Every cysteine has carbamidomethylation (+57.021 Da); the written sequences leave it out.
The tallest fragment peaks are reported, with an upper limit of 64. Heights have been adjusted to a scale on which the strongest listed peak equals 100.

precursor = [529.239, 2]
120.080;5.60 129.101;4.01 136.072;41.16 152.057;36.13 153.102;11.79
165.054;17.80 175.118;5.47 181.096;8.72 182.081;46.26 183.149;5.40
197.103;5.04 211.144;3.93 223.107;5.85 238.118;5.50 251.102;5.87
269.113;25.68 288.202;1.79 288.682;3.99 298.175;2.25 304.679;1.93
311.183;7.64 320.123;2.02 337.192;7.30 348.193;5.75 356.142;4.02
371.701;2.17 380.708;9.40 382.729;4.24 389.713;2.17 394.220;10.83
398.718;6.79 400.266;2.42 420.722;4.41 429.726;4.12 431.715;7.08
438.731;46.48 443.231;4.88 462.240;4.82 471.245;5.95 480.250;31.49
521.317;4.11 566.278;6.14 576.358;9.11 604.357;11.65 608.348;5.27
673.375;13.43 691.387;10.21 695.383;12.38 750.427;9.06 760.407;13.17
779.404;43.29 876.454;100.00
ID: T(ph)PGRPLSSY
Conf.: 0.99
Other candidates: -
Chemical formula: C43H69N12O17P
Calculated monoisotopic mass: 1056.4641 Da
From protein: Dual specificity mitogen-activated protein kinase kinase 1 (MAP2K1, Q02750)
Neutral mass: 1056.463 Da
Termini: one end was not made by the enzyme
Residues whose order the peaks leave open: G3-R4, P5-L6
Interpreted peaks: 181.10 [b2-H3PO4+], 182.08 [y1+], 183.15 [int(PL-CO)], 211.14 [int(PL)], 238.12 [b3-H3PO4+], 251.10 [y2-H2O+], 269.11 [y2+], 298.18 [int(PLS)], 311.18 [int(PGR)], 356.14 [y3+], 389.71 [b8-H3PO4++], 394.22 [b4-H3PO4+], 429.73 [y8-H2O++], 438.73 [y8++], 480.25 [parent-H3PO4++], 521.32 [int(PGRPL)], 566.28 [y5+], 604.36 [b6-H3PO4+], 608.35 [int(PGRPLS)], 691.39 [b7-H3PO4+], 779.40 [y7+], 876.45 [y8+]

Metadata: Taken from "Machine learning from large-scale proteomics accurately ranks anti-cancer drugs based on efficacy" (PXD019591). The sample derives from Homo sapiens. Conditions of this sample: material: cancer cell line. The peptides come from proteins digested with trypsin. These spectra were measured on Q Exactive Plus.